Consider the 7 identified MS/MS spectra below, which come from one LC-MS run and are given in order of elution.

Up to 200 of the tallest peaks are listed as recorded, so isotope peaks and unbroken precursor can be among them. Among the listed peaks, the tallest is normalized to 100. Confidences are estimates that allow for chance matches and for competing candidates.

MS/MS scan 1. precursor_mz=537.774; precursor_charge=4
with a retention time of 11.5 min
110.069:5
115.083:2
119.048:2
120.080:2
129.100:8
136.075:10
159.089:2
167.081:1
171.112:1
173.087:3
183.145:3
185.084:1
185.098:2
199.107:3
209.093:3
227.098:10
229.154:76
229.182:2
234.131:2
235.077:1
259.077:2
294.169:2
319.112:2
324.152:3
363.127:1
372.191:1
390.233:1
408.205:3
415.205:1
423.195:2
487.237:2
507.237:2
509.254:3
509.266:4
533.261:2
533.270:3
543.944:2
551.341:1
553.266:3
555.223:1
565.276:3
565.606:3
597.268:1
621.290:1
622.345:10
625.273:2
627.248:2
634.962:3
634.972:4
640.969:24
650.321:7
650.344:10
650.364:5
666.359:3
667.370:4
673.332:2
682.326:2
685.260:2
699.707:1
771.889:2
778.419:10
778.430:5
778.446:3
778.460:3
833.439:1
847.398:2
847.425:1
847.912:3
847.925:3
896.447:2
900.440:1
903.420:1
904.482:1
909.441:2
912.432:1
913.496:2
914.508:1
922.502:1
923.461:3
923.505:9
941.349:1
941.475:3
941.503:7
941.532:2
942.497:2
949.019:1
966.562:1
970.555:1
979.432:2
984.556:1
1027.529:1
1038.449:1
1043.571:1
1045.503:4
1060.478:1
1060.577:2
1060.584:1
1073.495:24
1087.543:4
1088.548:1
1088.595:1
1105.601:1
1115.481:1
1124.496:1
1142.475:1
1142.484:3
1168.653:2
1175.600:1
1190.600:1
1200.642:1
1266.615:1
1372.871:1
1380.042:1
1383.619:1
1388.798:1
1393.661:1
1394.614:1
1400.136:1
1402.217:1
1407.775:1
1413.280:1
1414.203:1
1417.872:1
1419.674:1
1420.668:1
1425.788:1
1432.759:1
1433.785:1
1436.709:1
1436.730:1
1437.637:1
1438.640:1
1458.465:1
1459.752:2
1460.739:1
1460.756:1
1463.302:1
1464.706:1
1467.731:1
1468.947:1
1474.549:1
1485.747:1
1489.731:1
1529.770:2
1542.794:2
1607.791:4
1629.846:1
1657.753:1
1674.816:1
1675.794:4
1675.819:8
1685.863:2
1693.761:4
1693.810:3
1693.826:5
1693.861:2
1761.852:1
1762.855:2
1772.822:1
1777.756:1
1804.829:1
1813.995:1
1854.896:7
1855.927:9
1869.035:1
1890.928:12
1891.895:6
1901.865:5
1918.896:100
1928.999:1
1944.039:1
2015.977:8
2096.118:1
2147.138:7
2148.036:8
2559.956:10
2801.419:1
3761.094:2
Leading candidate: HRNELKYFKDQM[Oxidation]SPEPI
Posterior probability: 99%
Also possible: none close
Assignments: y2 (229.154), imm Y (136.075), a5 (622.345), b5 (650.344), b15-CH4SO (1855.927), b7-H2O (923.505), prec (2148.036), b7 (941.503), y15 (1854.896), b15-H2O (1901.865), imm H (110.069), b6 (778.430), b13-H2O (1675.794), b13 (1693.810), b10^2+ (666.359), b13^3+ (565.276), b13^2+ isotope (847.912), b3 (408.205), prec-H2O^4+ (533.270), b13^3+ isotope (565.606), internal PEP (324.152), b2 (294.169), imm F (120.080), b11 (1459.752), b12-CH4SO (1542.794), a8 (1060.577), b7 isotope (942.497), a7 (913.496), b13^2+ (847.398), internal KDQ (372.191), b14-H2O (1772.822), a7 isotope (914.508), y9 (1060.478), b8 (1088.595), b11 isotope (1460.739), b11 isotope (1460.756)

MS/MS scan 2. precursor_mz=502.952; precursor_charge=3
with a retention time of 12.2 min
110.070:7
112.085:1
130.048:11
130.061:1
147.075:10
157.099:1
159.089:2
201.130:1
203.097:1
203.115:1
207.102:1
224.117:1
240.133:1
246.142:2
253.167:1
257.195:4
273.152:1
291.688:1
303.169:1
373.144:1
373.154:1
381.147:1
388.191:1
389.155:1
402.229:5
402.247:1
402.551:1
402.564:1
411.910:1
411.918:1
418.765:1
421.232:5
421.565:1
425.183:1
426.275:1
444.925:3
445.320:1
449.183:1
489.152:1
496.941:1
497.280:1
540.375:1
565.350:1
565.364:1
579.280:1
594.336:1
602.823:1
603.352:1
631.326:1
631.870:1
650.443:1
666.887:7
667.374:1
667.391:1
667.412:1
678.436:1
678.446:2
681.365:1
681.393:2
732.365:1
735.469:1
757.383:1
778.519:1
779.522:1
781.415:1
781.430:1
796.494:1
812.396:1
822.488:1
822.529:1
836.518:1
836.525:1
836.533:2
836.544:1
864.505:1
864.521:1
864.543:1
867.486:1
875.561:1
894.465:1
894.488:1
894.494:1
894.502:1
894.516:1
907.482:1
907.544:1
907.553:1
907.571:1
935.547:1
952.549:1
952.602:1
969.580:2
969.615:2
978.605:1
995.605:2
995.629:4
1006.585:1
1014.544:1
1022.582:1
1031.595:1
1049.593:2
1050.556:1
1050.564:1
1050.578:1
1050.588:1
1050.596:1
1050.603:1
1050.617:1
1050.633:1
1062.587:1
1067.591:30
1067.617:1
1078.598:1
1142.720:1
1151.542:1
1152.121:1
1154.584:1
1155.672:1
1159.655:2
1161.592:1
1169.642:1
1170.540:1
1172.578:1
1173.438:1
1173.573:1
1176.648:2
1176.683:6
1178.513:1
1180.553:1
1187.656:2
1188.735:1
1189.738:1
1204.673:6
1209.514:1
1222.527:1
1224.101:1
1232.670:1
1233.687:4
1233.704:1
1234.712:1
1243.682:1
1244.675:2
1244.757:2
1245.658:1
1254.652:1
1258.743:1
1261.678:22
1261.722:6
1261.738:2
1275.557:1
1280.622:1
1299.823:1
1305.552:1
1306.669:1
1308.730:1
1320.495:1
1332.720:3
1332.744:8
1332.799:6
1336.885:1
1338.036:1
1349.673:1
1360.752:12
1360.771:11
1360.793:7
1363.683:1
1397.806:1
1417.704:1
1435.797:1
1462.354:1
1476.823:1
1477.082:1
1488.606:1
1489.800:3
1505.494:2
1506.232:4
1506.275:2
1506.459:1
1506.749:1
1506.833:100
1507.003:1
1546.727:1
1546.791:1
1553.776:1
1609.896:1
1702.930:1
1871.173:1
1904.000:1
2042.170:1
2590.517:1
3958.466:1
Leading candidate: GVIRRLWADHGVQ
Posterior probability: 90%
Also possible: none close
Assignments: prec (1506.833), b9 (1067.591), b11 (1261.678), b12 (1360.752), y1-NH3 (130.048), y1 (147.075), a12 (1332.744), imm H (110.070), b10 (1204.673), a11 (1233.687), y11-H2O (1332.720), b11-NH3 (1244.675), y2 (246.142), a10 (1176.648), imm W (159.089), b9-H2O (1049.593), prec-H2O^3+ isotope (497.280), b6-NH3 (678.436), prec-H2O^3+ (496.941), b5-NH3 (565.350), b4 (426.275), internal ADHG (381.147), b9-NH3 (1050.578), b2 (157.099), b5^2+ (291.688), y3 (303.169), b10^2+ (602.823), internal WAD (373.144), imm R-NH3 (112.085), b8-NH3 (935.547), b7-NH3 (864.505), b11-H2O (1243.682), b11-NH3 isotope (1245.658)

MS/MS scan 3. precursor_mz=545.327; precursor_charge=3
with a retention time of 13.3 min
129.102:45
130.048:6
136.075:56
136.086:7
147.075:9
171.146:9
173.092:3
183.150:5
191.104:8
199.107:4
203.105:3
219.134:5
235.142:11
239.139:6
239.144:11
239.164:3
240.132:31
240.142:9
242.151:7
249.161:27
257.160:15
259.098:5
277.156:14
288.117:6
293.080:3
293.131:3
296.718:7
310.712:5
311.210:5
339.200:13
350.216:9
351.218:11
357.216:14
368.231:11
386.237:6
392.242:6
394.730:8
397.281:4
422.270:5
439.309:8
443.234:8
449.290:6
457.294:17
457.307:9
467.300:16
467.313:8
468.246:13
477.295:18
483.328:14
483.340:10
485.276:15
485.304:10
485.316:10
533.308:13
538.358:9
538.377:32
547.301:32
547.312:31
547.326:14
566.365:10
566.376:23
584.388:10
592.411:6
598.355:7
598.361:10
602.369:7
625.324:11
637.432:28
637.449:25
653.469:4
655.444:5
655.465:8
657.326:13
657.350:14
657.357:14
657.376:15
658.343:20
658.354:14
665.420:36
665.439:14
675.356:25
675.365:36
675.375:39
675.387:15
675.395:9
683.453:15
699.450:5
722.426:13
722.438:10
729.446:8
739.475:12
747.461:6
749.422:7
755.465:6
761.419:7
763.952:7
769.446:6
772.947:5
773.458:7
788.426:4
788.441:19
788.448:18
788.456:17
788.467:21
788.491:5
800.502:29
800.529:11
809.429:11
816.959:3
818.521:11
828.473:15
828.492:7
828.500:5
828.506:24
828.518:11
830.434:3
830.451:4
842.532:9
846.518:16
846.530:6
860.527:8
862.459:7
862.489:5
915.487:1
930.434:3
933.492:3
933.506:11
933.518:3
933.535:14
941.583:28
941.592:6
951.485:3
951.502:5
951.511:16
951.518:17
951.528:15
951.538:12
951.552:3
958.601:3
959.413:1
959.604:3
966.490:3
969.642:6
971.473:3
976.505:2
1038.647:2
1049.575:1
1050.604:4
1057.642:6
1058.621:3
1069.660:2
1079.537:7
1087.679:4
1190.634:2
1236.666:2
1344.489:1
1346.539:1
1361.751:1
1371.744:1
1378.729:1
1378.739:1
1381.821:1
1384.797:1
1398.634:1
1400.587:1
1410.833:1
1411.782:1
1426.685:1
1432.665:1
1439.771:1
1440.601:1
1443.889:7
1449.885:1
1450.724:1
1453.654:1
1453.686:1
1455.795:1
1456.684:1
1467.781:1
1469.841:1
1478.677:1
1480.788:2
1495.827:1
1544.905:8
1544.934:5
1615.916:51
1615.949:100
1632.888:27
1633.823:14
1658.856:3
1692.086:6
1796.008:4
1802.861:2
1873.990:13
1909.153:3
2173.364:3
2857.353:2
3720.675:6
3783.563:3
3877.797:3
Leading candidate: EKKVVVYLQKLDTA
Posterior probability: 99%
Also possible: none close
Assignments: imm Y (136.075), y6 (675.365), y5 (547.312), b2-H2O (240.132), b8-H2O (941.583), y6-NH3 (658.343), y7 (788.448), y8 (951.518), b4-H2O (467.300), b7 (846.518), b6 (683.453), internal QKLD (485.276), internal LQKL (483.328), b6-H2O (665.439), internal KLD (357.216), y6-H2O (657.357), internal YLQK (533.308), y8-H2O (933.506), a7 (818.521), b3-H2O (368.231), b4 (485.304), b12^2+ (722.438), b5 (584.388), b5-H2O (566.365), b13 (1544.905), y7^2+ (394.730), y2 (191.104), b7-H2O (828.492), b12 (1443.889), b13-H2O^2+ (763.952), b13^2+ isotope (773.458), b3 (386.237), y3-H2O (288.117), b13^2+ (772.947), b9 (1087.679), y9 (1050.604), y2-H2O (173.092), b9-H2O (1069.660)

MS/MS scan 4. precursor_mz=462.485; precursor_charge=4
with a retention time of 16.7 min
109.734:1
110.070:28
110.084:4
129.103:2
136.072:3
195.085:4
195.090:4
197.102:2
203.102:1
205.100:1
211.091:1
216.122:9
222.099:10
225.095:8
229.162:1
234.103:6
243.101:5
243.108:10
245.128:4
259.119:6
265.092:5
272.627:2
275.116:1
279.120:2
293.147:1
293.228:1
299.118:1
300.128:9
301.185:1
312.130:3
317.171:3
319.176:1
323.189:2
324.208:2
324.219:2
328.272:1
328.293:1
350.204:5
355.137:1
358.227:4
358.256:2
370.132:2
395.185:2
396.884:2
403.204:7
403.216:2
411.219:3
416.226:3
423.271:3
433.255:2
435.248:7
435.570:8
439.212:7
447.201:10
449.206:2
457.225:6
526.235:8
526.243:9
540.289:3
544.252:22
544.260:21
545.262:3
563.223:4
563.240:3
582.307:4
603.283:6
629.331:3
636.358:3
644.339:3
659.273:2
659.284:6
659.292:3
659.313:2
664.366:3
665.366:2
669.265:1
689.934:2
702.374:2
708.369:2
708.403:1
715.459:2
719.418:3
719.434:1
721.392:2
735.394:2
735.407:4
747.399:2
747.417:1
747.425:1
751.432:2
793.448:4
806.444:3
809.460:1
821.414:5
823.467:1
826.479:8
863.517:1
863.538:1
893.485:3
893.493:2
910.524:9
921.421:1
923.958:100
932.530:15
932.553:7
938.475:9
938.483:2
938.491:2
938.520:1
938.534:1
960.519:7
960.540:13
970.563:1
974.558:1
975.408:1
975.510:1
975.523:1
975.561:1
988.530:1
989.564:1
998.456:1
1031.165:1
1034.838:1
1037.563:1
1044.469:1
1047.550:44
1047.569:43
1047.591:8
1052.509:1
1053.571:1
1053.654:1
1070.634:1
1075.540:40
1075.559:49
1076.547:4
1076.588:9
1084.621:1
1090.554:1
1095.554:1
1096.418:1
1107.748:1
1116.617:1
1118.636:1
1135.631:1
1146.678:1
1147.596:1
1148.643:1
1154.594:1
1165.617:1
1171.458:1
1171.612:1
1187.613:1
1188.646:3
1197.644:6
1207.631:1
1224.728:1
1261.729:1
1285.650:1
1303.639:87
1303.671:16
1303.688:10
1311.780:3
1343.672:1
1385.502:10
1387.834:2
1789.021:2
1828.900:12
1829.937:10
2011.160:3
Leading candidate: DGRPRVAWHIDPFGHS
Posterior probability: 99%
Also possible: none close
Assignments: prec^2+ (923.958), b9 (1075.559), a9 (1047.550), imm H (110.070), y5 (544.252), b11 (1303.671), y2 (243.108), y4 (447.201), y5-H2O (526.243), y3 (300.128), y2-H2O (225.095), internal PFGH (439.212), b9 isotope (1076.547), b5 (582.307), b3-NH3 (312.130), y5 isotope (545.262), b10 (1188.646), b6-NH3 (664.366), b7-NH3 (735.394), y5^2+ (272.627), b10^3+ (396.884), b8 (938.491), internal PRVAWH (747.399), y6 (659.273), y12-H2O^2+ (702.374), internal AWH (395.185), b6-NH3 isotope (665.366), b4-NH3^2+ (205.100), b11-H2O (1285.650), b10-NH3 (1171.612)

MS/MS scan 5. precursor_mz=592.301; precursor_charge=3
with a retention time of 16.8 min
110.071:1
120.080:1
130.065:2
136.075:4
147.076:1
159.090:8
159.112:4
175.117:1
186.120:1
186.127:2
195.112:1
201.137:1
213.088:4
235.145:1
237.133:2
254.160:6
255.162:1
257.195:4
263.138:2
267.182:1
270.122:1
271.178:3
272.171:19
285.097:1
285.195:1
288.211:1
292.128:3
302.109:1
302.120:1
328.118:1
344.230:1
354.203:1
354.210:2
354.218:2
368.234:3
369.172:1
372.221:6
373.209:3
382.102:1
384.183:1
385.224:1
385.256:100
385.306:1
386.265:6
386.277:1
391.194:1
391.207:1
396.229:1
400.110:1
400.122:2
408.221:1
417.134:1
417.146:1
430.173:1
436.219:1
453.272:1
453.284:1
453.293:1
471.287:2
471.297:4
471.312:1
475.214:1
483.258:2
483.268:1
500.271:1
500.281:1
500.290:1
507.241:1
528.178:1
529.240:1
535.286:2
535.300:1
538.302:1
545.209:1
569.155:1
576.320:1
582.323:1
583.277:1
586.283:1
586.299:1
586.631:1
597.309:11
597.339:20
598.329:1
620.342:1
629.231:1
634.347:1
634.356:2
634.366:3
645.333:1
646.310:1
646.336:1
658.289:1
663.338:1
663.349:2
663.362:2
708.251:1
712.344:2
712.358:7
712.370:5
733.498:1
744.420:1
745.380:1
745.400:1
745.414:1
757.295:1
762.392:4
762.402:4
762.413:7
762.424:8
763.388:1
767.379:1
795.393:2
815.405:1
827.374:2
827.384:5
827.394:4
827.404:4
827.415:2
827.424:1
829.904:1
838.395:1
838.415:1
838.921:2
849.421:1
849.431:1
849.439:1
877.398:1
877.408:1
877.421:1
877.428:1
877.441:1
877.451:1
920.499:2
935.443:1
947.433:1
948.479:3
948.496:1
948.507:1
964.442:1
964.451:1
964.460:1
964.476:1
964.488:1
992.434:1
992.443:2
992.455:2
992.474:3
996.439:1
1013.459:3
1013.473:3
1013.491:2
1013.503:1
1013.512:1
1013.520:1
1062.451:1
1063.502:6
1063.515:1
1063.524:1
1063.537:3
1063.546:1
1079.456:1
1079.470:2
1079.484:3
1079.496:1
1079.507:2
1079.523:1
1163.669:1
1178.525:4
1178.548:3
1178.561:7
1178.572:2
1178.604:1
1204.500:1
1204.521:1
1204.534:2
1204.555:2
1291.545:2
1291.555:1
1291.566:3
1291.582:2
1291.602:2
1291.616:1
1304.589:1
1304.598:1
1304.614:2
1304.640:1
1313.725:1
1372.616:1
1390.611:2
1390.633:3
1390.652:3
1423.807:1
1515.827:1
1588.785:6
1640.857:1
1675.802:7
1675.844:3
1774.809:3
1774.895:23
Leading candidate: VSGKVYQWDDPDPRL
Posterior probability: 99%
Also possible: none close
Assignments: y3 (385.256), prec (1774.895), y5 (597.339), imm W (159.090), y14 (1675.802), b7 (762.413), y6 (712.358), internal PR (254.160), b4 (372.221), y3 isotope (386.265), y13 (1588.785), y7 (827.394), imm Y (136.075), a2 (159.112), b5 (471.297), internal DP (213.088), y3-NH3 (368.234), b7-NH3^2+ (373.209), b9 (1063.537), b8 (948.479), internal YQ (292.128), y8 (1013.473), b12 (1390.633), b10 (1178.548), y2-NH3 (271.178), b6 (634.356), a8 (920.499), internal VY (263.138), y4-NH3 (483.258), y14^2+ isotope (838.921), internal GK (186.127), y10 (1304.614), b4-H2O (354.210), y14^2+ (838.415), prec-H2O^3+ isotope (586.631), y8^2+ (507.241), y8-NH3 (996.439), internal WDD (417.146), y14-NH3^2+ (829.904), y4 (500.281), prec-H2O^3+ (586.299), internal QWDD (545.209), internal VYQ (391.194), b12-H2O (1372.616), internal VY-CO (235.145), internal PR isotope (255.162), b5-H2O (453.284), internal DDP (328.118), b7-NH3 (745.400), b7-H2O (744.420), internal QWD (430.173), a4 (344.230), internal GKV (285.195), internal WD (302.120), y2 (288.211)

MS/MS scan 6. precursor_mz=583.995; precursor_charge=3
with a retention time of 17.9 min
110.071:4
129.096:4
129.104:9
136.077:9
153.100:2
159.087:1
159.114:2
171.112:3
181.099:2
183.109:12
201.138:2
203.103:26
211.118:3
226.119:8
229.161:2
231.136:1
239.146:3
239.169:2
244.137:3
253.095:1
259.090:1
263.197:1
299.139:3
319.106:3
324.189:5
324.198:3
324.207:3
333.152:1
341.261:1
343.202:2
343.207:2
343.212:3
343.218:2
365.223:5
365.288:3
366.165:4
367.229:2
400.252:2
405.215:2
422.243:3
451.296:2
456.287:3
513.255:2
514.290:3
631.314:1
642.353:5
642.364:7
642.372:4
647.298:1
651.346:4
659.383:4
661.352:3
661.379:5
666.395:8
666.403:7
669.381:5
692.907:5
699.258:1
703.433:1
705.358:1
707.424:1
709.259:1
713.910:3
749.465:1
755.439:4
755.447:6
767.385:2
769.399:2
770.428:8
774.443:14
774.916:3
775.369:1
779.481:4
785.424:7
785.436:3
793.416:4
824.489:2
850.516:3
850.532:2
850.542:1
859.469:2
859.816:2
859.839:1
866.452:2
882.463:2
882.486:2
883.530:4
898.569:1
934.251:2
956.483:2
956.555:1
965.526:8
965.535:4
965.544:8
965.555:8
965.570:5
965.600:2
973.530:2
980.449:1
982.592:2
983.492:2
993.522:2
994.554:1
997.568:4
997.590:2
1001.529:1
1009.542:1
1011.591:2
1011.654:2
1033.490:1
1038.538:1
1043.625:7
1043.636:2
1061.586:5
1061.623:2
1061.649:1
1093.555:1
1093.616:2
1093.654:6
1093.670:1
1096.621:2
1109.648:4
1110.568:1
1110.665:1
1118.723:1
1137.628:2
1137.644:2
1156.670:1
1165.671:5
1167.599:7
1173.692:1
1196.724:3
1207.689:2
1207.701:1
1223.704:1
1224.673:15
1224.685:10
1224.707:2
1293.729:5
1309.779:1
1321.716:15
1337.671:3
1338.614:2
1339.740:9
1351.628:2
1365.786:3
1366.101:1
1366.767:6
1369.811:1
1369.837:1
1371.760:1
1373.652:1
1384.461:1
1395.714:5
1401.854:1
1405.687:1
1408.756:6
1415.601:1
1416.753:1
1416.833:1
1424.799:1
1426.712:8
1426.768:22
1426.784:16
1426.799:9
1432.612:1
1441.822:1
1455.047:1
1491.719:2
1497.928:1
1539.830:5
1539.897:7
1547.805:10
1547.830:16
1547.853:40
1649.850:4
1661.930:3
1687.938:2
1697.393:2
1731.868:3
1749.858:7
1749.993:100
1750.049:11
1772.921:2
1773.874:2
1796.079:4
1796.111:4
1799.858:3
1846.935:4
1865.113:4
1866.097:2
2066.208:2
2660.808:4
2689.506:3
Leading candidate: [Gln->pyro-Glu]-QVLSVRIADKKYYPS
Posterior probability: 99%
Also possible: none close
Assignments: b13 (1547.853), y2 (203.103), y12 (1426.768), y11-H2O (1321.716), b13^2+ (774.443), a2 (183.109), y11 (1339.740), imm Y (136.077), y13^2+ (770.428), b9 (965.544), b6 (666.395), y6 (785.424), b12-H2O (1366.767), y12-H2O (1408.756), b10 (1093.654), y11-H2O^2+ (661.379), b3 (324.189), b12^2+ (692.907), y13 (1539.830), b7 (779.481), y3 (366.165), internal LSVR (456.287), internal SVR (343.212), b8 (850.516), y12^2+ (713.910), y7-H2O (882.463), y12-NH3^2+ (705.358)

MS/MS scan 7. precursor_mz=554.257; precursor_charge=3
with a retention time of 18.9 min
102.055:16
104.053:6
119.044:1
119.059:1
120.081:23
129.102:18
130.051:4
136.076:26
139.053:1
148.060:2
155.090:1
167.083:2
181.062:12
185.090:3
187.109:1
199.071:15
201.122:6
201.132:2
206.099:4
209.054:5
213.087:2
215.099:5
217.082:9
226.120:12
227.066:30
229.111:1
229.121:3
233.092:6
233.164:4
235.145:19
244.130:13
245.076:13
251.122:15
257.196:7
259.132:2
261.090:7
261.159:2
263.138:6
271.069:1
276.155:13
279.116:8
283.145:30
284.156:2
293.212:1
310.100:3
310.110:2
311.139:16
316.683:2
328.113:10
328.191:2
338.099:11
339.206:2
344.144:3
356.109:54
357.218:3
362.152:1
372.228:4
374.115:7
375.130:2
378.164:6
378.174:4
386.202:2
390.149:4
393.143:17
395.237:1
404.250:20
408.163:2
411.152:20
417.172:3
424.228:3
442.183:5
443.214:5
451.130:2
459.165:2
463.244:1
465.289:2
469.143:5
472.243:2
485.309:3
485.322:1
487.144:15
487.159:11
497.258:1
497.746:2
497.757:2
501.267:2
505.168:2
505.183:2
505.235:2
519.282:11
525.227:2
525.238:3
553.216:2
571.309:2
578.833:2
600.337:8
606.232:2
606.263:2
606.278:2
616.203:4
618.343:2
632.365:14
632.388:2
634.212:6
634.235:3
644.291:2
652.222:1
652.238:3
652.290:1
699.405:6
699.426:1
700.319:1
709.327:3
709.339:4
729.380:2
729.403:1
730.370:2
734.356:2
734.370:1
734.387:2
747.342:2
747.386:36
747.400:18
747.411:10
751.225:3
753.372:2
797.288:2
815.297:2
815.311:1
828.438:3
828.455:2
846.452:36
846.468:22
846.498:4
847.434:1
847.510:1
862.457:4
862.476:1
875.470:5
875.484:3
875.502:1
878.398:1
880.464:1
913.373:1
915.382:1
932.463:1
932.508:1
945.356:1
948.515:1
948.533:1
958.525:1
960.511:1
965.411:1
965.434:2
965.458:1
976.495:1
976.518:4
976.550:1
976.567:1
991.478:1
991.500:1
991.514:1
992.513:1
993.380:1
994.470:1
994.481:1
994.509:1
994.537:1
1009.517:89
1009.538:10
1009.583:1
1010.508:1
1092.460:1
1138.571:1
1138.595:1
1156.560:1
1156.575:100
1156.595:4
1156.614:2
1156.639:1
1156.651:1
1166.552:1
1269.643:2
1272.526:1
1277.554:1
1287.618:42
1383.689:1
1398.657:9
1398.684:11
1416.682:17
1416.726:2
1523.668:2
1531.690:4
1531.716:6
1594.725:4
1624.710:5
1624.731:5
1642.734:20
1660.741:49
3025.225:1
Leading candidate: EDEMFYVDLDKKE
Posterior probability: 99%
Also possible: none close
Assignments: y8 (1009.517), b3-H2O (356.109), prec (1660.741), y10 (1287.618), y7 (846.452), y6 (747.386), b2-H2O (227.066), internal FY-CO (283.145), imm Y (136.076), imm F (120.081), y3 (404.250), internal YV-CO (235.145), y11 (1416.682), a1 (102.055), internal FY (311.139), b4-H2O (487.144), internal MF-CO (251.122), y5 (632.365), b2 (245.076), y2 (276.155), internal DK (244.130), y4 (519.282), y11-H2O (1398.657), a2 (217.082), internal MF (279.116), internal KK (257.196), internal EM (261.090), b3 (374.115), b5-H2O (634.212), internal YV (263.138), imm M (104.053), internal YVD (378.164), internal DL-CO (201.122), internal EM-CO (233.092), internal VDLD (443.214), internal MFY (442.183), internal VD (215.099), y9 (1156.595), internal EMF-H2O (390.149), y1-H2O (130.051), internal DKK (372.228), y12 (1531.690), internal DL (229.121), internal DLD (344.144), b5 (652.238), internal FYVD (525.238), internal LDK (357.218), internal LDKK (485.309), y7-H2O (828.438), internal DLDK (472.243), y6-NH3 (730.370), y2-NH3 (259.132), y10-H2O (1269.643), b6 (815.297), b4 (505.168), y1 (148.060), y5^2+ (316.683), y6-H2O (729.380), b6-H2O (797.288), internal EMF (408.163), y4-H2O (501.267), internal VDL (328.191), y11-NH3^2+ (700.319), y8 isotope (1010.508), internal VD-CO (187.109), y8-NH3 (992.513), y9-H2O (1138.571), y8-H2O (991.514)

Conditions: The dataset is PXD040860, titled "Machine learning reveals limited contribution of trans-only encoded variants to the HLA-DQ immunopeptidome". This one is from Homo sapiens. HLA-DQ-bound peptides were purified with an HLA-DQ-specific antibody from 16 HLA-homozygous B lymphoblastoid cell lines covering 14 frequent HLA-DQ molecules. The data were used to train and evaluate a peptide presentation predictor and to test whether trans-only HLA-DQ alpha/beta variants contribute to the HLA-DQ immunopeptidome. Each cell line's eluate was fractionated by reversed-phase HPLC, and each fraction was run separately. Conditions of this sample: run type: fraction series; strain: IHW09061; material: HLA-homozygous B lymphoblastoid cells; medium: RPMI with 15% fetal bovine serum and sodium pyruvate; extract: HLA-DQ-bound peptides (SPVL3 antibody affinity eluate); fraction: RP-HPLC fraction 21. No protease digestion was performed before the peptides were measured. Instrument used: TripleTOF 5600.